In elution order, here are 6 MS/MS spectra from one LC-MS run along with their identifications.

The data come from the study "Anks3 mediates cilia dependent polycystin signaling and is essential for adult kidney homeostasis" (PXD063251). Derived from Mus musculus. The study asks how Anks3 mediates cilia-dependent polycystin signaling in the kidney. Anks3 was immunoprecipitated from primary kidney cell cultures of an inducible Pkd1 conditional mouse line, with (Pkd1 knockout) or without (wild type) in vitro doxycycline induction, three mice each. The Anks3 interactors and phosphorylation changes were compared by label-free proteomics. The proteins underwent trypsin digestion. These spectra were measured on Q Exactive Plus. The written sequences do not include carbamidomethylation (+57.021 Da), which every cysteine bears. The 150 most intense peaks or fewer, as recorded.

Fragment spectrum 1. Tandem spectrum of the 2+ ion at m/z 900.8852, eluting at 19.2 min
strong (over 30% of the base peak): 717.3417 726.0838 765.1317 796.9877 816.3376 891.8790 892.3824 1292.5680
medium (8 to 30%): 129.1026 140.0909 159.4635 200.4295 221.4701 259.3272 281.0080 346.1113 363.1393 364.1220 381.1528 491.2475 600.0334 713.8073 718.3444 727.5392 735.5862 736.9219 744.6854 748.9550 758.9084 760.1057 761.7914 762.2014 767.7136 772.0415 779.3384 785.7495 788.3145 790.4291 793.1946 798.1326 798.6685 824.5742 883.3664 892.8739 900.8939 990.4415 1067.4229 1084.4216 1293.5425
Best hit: QDHQSSQSGEPESQEK
How sure: 0.90
Assignments:
y4 491.25
y6 +PE 717.34
y9 +SGE 990.44
y12 +SSQ 1292.57
y14²⁺ +HQ 779.34
b3 +QDH 381.15
b10 1084.42
y1-H2O 129.10
b3-H2O 363.14
b3-NH3 364.12
parent-H2O²⁺ 891.88
parent-NH3²⁺ 892.38
parent²⁺ 900.89
y6 iso1 718.34

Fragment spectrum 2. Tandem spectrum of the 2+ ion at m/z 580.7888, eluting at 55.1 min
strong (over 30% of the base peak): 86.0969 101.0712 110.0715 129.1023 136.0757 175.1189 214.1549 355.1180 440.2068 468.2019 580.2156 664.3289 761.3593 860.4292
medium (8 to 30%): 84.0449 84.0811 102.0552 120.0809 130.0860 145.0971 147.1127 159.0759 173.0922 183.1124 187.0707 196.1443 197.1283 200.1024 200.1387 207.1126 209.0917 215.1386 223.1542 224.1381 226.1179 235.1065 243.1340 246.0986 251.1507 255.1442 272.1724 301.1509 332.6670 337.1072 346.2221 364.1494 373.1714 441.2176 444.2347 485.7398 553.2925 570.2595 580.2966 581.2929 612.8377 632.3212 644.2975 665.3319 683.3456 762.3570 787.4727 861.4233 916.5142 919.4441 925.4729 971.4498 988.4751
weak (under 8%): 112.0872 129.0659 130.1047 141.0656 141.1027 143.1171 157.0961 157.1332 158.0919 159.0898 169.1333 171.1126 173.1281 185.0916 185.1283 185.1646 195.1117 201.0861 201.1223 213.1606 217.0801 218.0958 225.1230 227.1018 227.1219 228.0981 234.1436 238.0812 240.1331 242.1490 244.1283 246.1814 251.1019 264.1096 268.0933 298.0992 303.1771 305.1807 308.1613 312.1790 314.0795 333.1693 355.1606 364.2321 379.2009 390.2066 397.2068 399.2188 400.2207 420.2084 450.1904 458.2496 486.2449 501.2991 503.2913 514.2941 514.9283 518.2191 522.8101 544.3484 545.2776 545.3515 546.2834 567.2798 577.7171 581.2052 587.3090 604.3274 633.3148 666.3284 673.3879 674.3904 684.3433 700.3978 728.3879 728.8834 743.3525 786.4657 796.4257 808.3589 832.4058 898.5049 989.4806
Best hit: TAQVESSWPR
How sure: 0.99
Assignments:
y1 +R 175.12
y2 +P 272.17
y3 +W 458.25
y4 +S 545.28
y5 +S 632.32
y6 +E 761.36
y7 +V 860.43
y8 +Q 988.48
b2 +TA 173.09
b3 +Q 301.15
y1-NH3 158.09
y2-NH3 255.14
y3-NH3 441.22
y6-H2O 743.35
y8-NH3 971.45
y8-H2O²⁺ 485.74
a2 145.10
Imm-E-H2O 84.04
Imm-Q 101.07
Imm-E 102.06
Imm-R-NH3 112.09
Imm-W 159.09
y8-H2O²⁺ iso1 486.24
y6 iso1 762.36
y8 iso1 989.48

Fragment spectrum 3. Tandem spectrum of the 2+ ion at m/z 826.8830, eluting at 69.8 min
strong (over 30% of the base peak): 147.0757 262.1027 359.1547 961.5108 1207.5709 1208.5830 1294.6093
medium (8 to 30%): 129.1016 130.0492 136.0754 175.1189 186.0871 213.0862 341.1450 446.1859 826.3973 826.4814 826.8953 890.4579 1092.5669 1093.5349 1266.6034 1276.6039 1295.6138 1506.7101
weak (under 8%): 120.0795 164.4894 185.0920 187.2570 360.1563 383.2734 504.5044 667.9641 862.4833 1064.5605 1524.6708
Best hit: RIITYNEAMDSPDQ
How sure: 0.99
Assignments:
y1 +Q 147.08
y2 +D 262.10
y3 +P 359.15
y4 +S 446.19
b3 +RII 383.27
b7 890.46
b8 +A 961.51
b9 +M 1092.57
b10 +D 1207.57
b11 +S 1294.61
b13 +PD 1506.71
y1-NH3 130.05
y3-H2O 341.15
b11-H2O 1276.60
a11 1266.60
int SP 185.09
int PD 213.09
Imm-Y 136.08
y3 iso1 360.16
b10 iso1 1208.58
b11 iso1 1295.61

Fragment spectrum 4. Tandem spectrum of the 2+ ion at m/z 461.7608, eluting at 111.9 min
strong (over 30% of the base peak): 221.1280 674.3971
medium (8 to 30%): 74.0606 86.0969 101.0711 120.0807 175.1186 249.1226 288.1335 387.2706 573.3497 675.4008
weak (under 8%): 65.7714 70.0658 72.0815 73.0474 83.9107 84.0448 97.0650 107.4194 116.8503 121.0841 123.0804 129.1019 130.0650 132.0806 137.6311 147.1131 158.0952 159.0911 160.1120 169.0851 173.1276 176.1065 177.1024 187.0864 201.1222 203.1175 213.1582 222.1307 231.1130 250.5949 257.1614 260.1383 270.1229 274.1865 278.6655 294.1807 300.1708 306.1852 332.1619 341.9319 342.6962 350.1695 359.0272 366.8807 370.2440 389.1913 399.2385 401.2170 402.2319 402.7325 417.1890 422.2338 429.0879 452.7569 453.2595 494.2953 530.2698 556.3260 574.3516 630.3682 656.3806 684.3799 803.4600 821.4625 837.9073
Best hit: TFTWLVR
How sure: 0.99
Assignments:
y1 +R 175.12
y2 +V 274.19
y3 +L 387.27
y4 +W 573.35
y5 +T 674.40
y6 +F 821.46
b2 +TF 249.12
b3 +T 350.17
y2-NH3 257.16
y3-NH3 370.24
y4-NH3 556.33
y4-NH3²⁺ 278.67
y5-H2O 656.38
y6-H2O 803.46
y6-H2O²⁺ 402.23
b2-H2O 231.11
b3-H2O 332.16
a1 74.06
a2 221.13
parent-H2O²⁺ 452.76
int LV 213.16
int TW-CO 260.14
int TW-H2O 270.12
int TW 288.13
int WL 300.17
int WLV 399.24
int TWL 401.22
Imm-V 72.08
Imm-L/I 86.10
Imm-F 120.08
Imm-W 159.09
Imm-F iso1 121.08
a2 iso1 222.13
y6-H2O²⁺ iso1 402.73
parent-H2O²⁺ iso1 453.26
y4 iso1 574.35
y5 iso1 675.40

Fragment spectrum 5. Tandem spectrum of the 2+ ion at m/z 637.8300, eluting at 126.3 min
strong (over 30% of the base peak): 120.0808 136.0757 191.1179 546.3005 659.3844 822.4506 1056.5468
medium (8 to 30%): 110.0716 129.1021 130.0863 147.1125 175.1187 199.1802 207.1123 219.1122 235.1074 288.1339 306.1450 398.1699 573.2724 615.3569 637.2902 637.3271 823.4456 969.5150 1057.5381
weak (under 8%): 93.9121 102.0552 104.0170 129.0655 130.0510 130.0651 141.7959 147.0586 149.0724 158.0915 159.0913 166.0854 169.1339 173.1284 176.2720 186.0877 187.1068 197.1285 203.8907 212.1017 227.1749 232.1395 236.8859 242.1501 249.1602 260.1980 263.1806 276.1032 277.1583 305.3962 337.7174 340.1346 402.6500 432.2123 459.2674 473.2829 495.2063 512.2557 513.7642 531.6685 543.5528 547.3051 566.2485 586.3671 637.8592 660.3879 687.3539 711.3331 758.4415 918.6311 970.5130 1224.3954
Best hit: AFSFYLSNIGR
How sure: 0.99
Assignments:
y1 +R 175.12
y2 +G 232.14
y4 +NI 459.27
y5 +S 546.30
y6 +L 659.38
y7 +Y 822.45
y8 +F 969.52
y9 +S 1056.55
b2 +AF 219.11
b3 +S 306.15
y1-NH3 158.09
b3-H2O 288.13
a2 191.12
int FS-CO 207.11
int FS 235.11
int SFY 398.17
Imm-F 120.08
Imm-Y 136.08
y5 iso1 547.31
y6 iso1 660.39
y8 iso1 970.51

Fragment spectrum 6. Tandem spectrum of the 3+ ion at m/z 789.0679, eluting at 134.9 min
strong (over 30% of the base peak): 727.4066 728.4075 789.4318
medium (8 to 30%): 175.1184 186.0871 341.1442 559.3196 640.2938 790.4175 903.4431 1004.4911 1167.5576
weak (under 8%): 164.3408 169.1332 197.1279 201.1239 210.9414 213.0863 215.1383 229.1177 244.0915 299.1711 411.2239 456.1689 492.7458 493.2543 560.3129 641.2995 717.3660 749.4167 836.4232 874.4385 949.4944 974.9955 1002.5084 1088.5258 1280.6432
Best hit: IADPDQPVLWLDQM[+15.9949]PAPSLSR
How sure: 0.90
Assignments:
y1 +R 175.12
y5 559.32
y7 +PA 727.41
y8 +M[+15.9949] 874.44
y9 +Q 1002.51
b6 640.29
b8 +PV 836.42
b9 +L 949.49
y9-H2O²⁺ 492.75
int PV-CO 169.13
int PV 197.13
int SL 201.12
int DP 213.09
int LD 229.12
int DQ 244.09
int PDQ 341.14
int DPDQ 456.17
b6 iso1 641.30
y7 iso1 728.41